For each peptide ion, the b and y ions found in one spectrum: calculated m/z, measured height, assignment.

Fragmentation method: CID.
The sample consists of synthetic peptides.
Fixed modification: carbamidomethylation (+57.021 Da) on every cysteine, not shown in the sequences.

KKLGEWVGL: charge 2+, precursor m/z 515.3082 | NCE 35
Masse 189.123, Int. 340 (y(2)) / Masse 257.197, Int. 80 (b(2))
Masse 288.192, Int. 100 (y(3)) / Masse 370.281, Int. 170 (b(3))
Masse 371.716, Int. 30 (b(6)(2+)) / Masse 421.250, Int. 619 (b(7)(2+))
Masse 427.303, Int. 190 (b(4)) / Masse 449.761, Int. 509 (b(8)(2+))
Masse 451.261, Int. 40 (y(8)(2+)) / Masse 474.271, Int. 200 (y(4))
Masse 556.345, Int. 460 (b(5)) / Masse 603.314, Int. 20 (y(5))
Masse 660.335, Int. 70 (y(6)) / Masse 742.425, Int. 330 (b(6))
Masse 773.419, Int. 230 (y(7)) / Masse 841.493, Int. 999 (b(7))
Masse 898.515, Int. 220 (b(8)) / Masse 901.514, Int. 310 (y(8))

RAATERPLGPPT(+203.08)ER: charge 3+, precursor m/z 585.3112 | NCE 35
Masse 175.119, Int. 120 (y(1)) / Masse 228.146, Int. 20 (b(2))
Masse 299.183, Int. 20 (b(3)) / Masse 304.162, Int. 40 (y(2))
Masse 304.648, Int. 10 (y(3)(2+)) / Masse 343.191, Int. 769 (b(6)(2+))
Masse 353.174, Int. 10 (y(4)(2+)) / Masse 391.717, Int. 30 (b(7)(2+))
Masse 400.230, Int. 60 (b(4)) / Masse 401.701, Int. 40 (y(5)(2+))
Masse 448.259, Int. 70 (b(8)(2+)) / Masse 476.770, Int. 250 (b(9)(2+))
Masse 525.296, Int. 40 (b(10)(2+)) / Masse 529.273, Int. 360 (b(5))
Masse 535.280, Int. 50 (y(8)(2+)) / Masse 573.823, Int. 90 (b(11)(2+))
Masse 608.289, Int. 20 (y(3)) / Masse 613.330, Int. 360 (y(9)(2+))
Masse 677.852, Int. 10 (y(10)(2+)) / Masse 685.374, Int. 60 (b(6))
Masse 705.341, Int. 40 (y(4)) / Masse 725.886, Int. 40 (b(12)(2+))
Masse 728.376, Int. 80 (y(11)(2+)) / Masse 763.894, Int. 250 (y(12)(2+))
Masse 782.427, Int. 40 (b(7)) / Masse 790.407, Int. 899 (b(13)(2+))
Masse 799.413, Int. 999 (y(13)(2+)) / Masse 802.394, Int. 180 (y(5))
Masse 859.416, Int. 160 (y(6)) / Masse 895.511, Int. 10 (b(8))
Masse 972.500, Int. 30 (y(7)) / Masse 1069.552, Int. 460 (y(8))

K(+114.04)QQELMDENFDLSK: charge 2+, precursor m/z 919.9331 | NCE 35
Masse 347.229, Int. 190 (y(3)) / Masse 371.204, Int. 300 (b(2))
Masse 426.709, Int. 10 (y(7)(2+)) / Masse 462.256, Int. 210 (y(4))
Masse 484.222, Int. 20 (y(8)(2+)) / Masse 499.262, Int. 240 (b(3))
Masse 549.742, Int. 10 (y(9)(2+)) / Masse 609.324, Int. 210 (y(5))
Masse 615.775, Int. 30 (b(9)(2+)) / Masse 628.305, Int. 220 (b(4))
Masse 670.806, Int. 10 (y(11)(2+)) / Masse 689.309, Int. 80 (b(10)(2+))
Masse 723.367, Int. 500 (y(6)) / Masse 734.835, Int. 20 (y(12)(2+))
Masse 741.389, Int. 450 (b(5)) / Masse 746.822, Int. 40 (b(11)(2+))
Masse 798.864, Int. 30 (y(13)(2+)) / Masse 803.364, Int. 50 (b(12)(2+))
Masse 846.880, Int. 90 (b(13)(2+)) / Masse 852.410, Int. 629 (y(7))
Masse 872.429, Int. 519 (b(6)) / Masse 967.437, Int. 849 (y(8))
Masse 987.456, Int. 390 (b(7)) / Masse 1098.477, Int. 999 (y(9))
Masse 1116.499, Int. 200 (b(8)) / Masse 1211.561, Int. 659 (y(10))
Masse 1230.542, Int. 110 (b(9)) / Masse 1340.604, Int. 480 (y(11))
Masse 1377.610, Int. 160 (b(10)) / Masse 1468.662, Int. 539 (y(12))
Masse 1492.637, Int. 210 (b(11)) / Masse 1596.721, Int. 40 (y(13))
Masse 1605.721, Int. 220 (b(12)) / Masse 1692.753, Int. 60 (b(13))

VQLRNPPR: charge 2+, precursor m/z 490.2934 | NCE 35
Masse 175.119, Int. 442 (y(1)) / Masse 228.134, Int. 410 (b(2))
Masse 242.137, Int. 33 (y(4)(2+)) / Masse 249.163, Int. 16 (b(4)(2+))
Masse 272.172, Int. 147 (y(2)) / Masse 306.185, Int. 65 (b(5)(2+))
Masse 320.188, Int. 98 (y(5)(2+)) / Masse 341.218, Int. 115 (b(3))
Masse 354.711, Int. 49 (b(6)(2+)) / Masse 369.224, Int. 999 (y(3))
Masse 376.730, Int. 131 (y(6)(2+)) / Masse 403.238, Int. 82 (b(7)(2+))
Masse 440.759, Int. 246 (y(7)(2+)) / Masse 483.267, Int. 606 (y(4))
Masse 497.319, Int. 262 (b(4)) / Masse 611.362, Int. 934 (b(5))
Masse 708.415, Int. 98 (b(6)) / Masse 752.453, Int. 82 (y(6))
Masse 805.468, Int. 213 (b(7))

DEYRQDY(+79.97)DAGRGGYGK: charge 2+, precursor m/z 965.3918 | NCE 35
Masse 367.198, Int. 10 (y(3)) / Masse 424.219, Int. 10 (y(4))
Masse 481.241, Int. 60 (y(5)) / Masse 564.241, Int. 90 (b(4))
Masse 637.342, Int. 130 (y(6)) / Masse 692.300, Int. 60 (b(5))
Masse 694.363, Int. 50 (y(7)) / Masse 725.275, Int. 10 (b(11)(2+))
Masse 761.825, Int. 20 (y(13)(2+)) / Masse 765.400, Int. 639 (y(8))
Masse 782.297, Int. 40 (b(13)(2+)) / Masse 807.327, Int. 460 (b(6))
Masse 843.357, Int. 430 (y(14)(2+)) / Masse 863.828, Int. 130 (b(14)(2+))
Masse 880.427, Int. 50 (y(9)) / Masse 892.339, Int. 100 (b(15)(2+))
Masse 907.878, Int. 999 (y(15)(2+)) / Masse 1050.356, Int. 60 (b(7))
Masse 1123.457, Int. 200 (y(10)) / Masse 1165.383, Int. 629 (b(8))
Masse 1236.421, Int. 70 (b(9)) / Masse 1238.484, Int. 30 (y(11))
Masse 1293.442, Int. 10 (b(10)) / Masse 1449.543, Int. 40 (b(11))
Masse 1563.586, Int. 20 (b(13))